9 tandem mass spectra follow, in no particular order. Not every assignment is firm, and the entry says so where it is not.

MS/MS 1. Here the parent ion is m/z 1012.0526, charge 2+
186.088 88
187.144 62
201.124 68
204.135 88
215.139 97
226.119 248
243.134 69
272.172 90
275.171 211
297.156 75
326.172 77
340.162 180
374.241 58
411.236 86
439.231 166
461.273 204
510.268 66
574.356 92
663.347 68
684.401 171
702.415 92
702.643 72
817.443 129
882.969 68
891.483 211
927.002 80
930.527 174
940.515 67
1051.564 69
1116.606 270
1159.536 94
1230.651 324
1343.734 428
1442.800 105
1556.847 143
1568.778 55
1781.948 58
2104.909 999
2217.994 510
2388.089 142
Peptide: VAAPQNVLNWIDQISVAGK (prob. 99%)
Peak annotations: internal-IS = 201.124, y2 = 204.135, internal-PQ = 226.119, y3 = 275.171, internal-APQ = 297.156, internal-PQN = 340.162, y4 = 374.241, internal-PQNV = 439.231, y5 = 461.273, y6 = 574.356, b7-NH3 = 663.347, y7-H2O = 684.401, y7 = 702.415, y8 = 817.443, y16-NH3^2+ = 882.969, y16^2+ = 891.483, y17^2+ = 927.002, y9 = 930.527, y10 = 1116.606, y11 = 1230.651, y12 = 1343.734, y13 = 1442.800, y14 = 1556.847, y16 = 1781.948

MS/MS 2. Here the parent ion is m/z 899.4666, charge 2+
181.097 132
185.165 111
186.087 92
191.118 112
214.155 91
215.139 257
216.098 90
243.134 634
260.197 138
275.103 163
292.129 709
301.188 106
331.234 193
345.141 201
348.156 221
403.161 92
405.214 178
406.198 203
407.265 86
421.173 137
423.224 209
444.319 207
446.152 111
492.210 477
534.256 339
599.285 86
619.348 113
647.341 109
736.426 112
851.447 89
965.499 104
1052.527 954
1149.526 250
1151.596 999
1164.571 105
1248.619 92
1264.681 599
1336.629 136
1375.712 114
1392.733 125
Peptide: LEYQIVSNDEYIALK (prob. 99%)
Peak annotations: a2 = 215.139, b2 = 243.134, y2 = 260.197, internal-YQ = 292.129, y3 = 331.234, internal-EYQ-H2O = 403.161, internal-YQI = 405.214, b3 = 406.198, internal-EYQ = 421.173, y4 = 444.319, internal-SNDE = 446.152, b4 = 534.256, a5 = 619.348, b5 = 647.341, y6 = 736.426, y7 = 851.447, y8 = 965.499, y9 = 1052.527, y10 = 1151.596, y11 = 1264.681, y12-NH3 = 1375.712, y12 = 1392.733

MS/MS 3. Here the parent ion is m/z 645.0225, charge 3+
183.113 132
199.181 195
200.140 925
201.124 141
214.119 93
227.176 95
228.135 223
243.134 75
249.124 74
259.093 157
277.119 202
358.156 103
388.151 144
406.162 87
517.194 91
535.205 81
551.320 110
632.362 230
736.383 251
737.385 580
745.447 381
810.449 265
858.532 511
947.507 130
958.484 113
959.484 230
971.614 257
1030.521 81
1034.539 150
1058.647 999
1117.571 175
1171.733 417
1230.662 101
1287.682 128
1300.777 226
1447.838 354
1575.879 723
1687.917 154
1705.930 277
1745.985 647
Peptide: NIEEFEISLLIDELKK (prob. 99%)
Peak annotations: internal-IS-H2O = 183.113, internal-LL-CO = 199.181, a2 = 200.140, internal-IS = 201.124, internal-LL = 227.176, b2 = 228.135, internal-IE = 243.134, internal-EF-CO = 249.124, internal-EE = 259.093, internal-EF = 277.119, internal-EEF-H2O = 388.151, internal-EEF = 406.162, internal-EEFE = 535.205, y5 = 632.362, y6 = 745.447, y7 = 858.532, y8 = 971.614, y9 = 1058.647, y10 = 1171.733, y11 = 1300.777, y12 = 1447.838, y14-H2O = 1687.917, y14 = 1705.930

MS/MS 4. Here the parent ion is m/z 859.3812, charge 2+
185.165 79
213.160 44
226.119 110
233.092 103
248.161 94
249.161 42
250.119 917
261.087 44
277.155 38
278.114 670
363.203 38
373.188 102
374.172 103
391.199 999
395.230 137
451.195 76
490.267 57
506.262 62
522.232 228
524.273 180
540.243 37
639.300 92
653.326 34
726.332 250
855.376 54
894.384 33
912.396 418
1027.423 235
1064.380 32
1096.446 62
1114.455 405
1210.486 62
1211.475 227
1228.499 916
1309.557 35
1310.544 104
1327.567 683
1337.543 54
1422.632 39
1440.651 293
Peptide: NYLVNSDGESDEFTK (prob. 99%)
Peak annotations: internal-LV-CO = 185.165, internal-LV = 213.160, y2 = 248.161, internal-YL-CO = 249.161, a2 = 250.119, b2-NH3 = 261.087, internal-YL = 277.155, b2 = 278.114, a3 = 363.203, b3-H2O = 373.188, b3-NH3 = 374.172, b3 = 391.199, y3 = 395.230, b4 = 490.267, y4-H2O = 506.262, y4 = 524.273, y5 = 639.300, y6 = 726.332, y7 = 855.376, y8-H2O = 894.384, y8 = 912.396, y9 = 1027.423, y10-H2O = 1096.446, y10 = 1114.455, y11-H2O = 1210.486, y11-NH3 = 1211.475, y11 = 1228.499, y12-H2O = 1309.557, y12-NH3 = 1310.544, y12 = 1327.567, y13-H2O = 1422.632, y13 = 1440.651

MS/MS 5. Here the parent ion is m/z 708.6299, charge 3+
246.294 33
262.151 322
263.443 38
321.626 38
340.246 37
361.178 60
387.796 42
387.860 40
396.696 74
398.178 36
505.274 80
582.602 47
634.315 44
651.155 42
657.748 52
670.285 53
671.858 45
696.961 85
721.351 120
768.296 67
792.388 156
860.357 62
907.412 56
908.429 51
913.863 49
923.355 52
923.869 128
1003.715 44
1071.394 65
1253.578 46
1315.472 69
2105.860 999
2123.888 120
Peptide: QFEDHQSSEEDASEKDSR (prob. 90%)
Peak annotations: y2 = 262.151, y6^2+ = 361.178, y7^2+ = 396.696, y4 = 505.274, y5 = 634.315, b11-H2O^2+ = 657.748, y12^2+ = 670.285, y6 = 721.351, b6-NH3 = 768.296, y7 = 792.388, y15^2+ = 860.357, y8 = 907.412, b16-NH3^2+ = 923.355, b9-NH3 = 1071.394, b11-NH3 = 1315.472, prec = 2123.888

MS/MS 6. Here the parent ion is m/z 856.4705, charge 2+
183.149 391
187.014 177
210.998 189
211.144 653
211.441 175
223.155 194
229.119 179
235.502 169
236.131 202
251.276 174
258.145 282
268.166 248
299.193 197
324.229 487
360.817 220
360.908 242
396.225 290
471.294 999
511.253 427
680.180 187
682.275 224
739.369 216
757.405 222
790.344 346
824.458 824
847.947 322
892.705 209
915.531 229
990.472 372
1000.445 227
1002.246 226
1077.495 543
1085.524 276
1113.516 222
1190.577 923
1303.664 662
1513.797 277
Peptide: VVPLIISSIFSYMDK (prob. 90%)
Peak annotations: internal-PLI = 324.229, internal-IFSY = 511.253, y13^2+ = 757.405, y6 = 790.344, prec-NH3^2+ = 847.947, y8 = 990.472, y9 = 1077.495, y10 = 1190.577, y11 = 1303.664, y13 = 1513.797

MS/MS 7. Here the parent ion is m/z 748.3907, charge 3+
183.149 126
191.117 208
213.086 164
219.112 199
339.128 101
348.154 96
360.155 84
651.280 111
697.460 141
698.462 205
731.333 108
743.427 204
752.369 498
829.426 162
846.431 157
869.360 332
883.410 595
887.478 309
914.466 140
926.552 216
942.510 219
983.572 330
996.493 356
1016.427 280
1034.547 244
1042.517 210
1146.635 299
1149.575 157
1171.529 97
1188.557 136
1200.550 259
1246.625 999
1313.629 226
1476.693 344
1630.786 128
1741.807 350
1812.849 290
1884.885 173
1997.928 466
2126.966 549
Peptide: KTELIEDLINNNGLDDWIK (prob. 60%); alternatively something else (prob. 40%)
Peak annotations: b7 = 829.426, y7 = 846.431, b8 = 942.510, y10-NH3 = 1171.529, y10 = 1188.557

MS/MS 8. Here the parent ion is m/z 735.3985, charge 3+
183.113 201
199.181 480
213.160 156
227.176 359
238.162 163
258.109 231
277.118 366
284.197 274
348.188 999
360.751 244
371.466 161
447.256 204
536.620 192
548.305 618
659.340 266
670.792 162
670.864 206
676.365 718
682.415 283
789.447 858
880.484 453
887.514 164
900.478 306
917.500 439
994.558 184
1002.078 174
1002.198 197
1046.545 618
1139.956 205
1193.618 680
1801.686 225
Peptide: LLGIGDIESLFEQLQTVSNK (prob. 99%)
Peak annotations: a2 = 199.181, b2 = 227.176, internal-EQ = 258.109, internal-FE = 277.118, b3 = 284.197, y3 = 348.188, y4 = 447.256, y5 = 548.305, y6-NH3 = 659.340, y6 = 676.365, b7 = 682.415, y7 = 789.447, b9-H2O = 880.484, y8-NH3 = 900.478, y8 = 917.500, y9 = 1046.545, y10 = 1193.618

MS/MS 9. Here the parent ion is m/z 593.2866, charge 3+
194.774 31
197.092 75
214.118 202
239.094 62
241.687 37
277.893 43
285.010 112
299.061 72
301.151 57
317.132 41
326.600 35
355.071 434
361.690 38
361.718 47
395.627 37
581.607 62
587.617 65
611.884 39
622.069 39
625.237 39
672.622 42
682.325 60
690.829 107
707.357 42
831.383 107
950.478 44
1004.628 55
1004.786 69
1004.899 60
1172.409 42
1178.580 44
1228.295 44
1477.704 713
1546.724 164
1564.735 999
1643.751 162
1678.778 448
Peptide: VNSPSDEVKDKEDTSK (prob. 90%)
Peak annotations: b2-NH3 = 197.092, b2 = 214.118, b3 = 301.151, prec-NH3^3+ = 587.617, y12^2+ = 690.829, y6 = 707.357, y15-NH3^2+ = 831.383, y8 = 950.478, y10 = 1178.580, y13 = 1477.704, y14-H2O = 1546.724, y14 = 1564.735, y15 = 1678.778

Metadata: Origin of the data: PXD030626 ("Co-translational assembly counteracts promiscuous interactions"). The material is from Saccharomyces cerevisiae. The study asks whether structural motifs in yeast nucleoporins drive co-translational assembly of nuclear pore subcomplexes. Quantitative mass spectrometry of StrepII-tagged Nsp1 pull-downs compared complex composition between Nup57 wild-type and Nup57 mutant strains (alpha-beta domain deletion and CCS1 chimeras with Nup82). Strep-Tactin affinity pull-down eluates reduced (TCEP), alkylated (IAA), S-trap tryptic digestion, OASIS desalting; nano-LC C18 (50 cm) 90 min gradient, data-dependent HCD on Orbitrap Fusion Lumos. The protease here was trypsin. Data acquired on Orbitrap Fusion Lumos. Charge deconvolution was applied to those fragments whose charge was readable.